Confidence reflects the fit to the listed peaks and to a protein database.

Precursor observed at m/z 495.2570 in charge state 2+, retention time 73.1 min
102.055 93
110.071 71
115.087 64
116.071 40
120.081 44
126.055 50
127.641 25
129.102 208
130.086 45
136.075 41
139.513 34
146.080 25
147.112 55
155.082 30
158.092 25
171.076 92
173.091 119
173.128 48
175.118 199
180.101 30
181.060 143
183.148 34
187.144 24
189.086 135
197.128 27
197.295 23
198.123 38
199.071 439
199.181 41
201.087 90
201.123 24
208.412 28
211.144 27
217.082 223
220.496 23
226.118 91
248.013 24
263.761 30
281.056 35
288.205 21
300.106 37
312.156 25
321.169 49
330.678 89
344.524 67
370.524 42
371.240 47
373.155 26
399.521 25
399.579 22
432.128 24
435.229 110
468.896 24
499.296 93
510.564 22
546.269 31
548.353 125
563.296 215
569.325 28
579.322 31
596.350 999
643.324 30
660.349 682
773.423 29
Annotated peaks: y1+ = 175.12; y2+ = 288.21; y4+ = 563.30; y5+ = 660.35; y5++ = 330.68; y6+ = 773.42; b2+ = 217.08; y1-NH3+ = 158.09; y3-CH4SO+ = 371.24; y4-CH4SO+ = 499.30; y4-NH3+ = 546.27; y5-CH4SO+ = 596.35; y5-NH3+ = 643.32; b2-H2O+ = 199.07; b3-H2O+ = 312.16; a1+ = 102.06; a2+ = 189.09; int(PQM[Oxidation]) = 373.16
Candidate: ESLPQM[Oxidation]LR
Confidence: 0.99
Modified residues: oxidation on M6; Calculated monoisotopic mass: 988.5012 Da; Intensity explained: 59%; Bond coverage: 5 of 7; From protein: Glycerol-3-phosphate acyltransferase (plsB, P58130); Protein positions: 447-454; Neutral mass: 988.499 Da; Residues whose order the peaks leave open: E1-S2, Q5-M6

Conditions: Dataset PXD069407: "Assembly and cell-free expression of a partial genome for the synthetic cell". Sample conditions: material: cell-free expression reaction (PURE system); time: 16 h at 37 °C; extract: tryptic digest. Peptides were produced with trypsin as the protease. The instrument in this experiment was Q Exactive.